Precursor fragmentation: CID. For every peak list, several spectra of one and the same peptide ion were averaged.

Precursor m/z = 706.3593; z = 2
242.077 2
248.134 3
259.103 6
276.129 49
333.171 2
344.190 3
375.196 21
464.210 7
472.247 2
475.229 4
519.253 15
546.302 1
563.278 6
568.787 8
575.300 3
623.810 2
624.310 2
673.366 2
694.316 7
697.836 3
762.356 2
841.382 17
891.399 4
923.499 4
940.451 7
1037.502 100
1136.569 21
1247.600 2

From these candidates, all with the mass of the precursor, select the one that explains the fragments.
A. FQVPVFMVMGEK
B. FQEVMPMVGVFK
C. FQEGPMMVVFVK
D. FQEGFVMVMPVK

A

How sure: 99%
Ion assignments: 248.134 -> a2 | 259.103 -> b2-NH3 | 276.129 -> b2 | 333.171 -> y3 | 344.190 -> internal PVF | 375.196 -> b3 | 464.210 -> y4 | 472.247 -> b4 | 475.229 -> internal PVFM | 519.253 -> y9²⁺ | 563.278 -> y5 | 568.787 -> y10²⁺ | 623.810 -> y11-H2O²⁺ | 624.310 -> y11-NH3²⁺ | 694.316 -> y6 | 697.836 -> p-NH3²⁺ | 841.382 -> y7 | 940.451 -> y8 | 1037.502 -> y9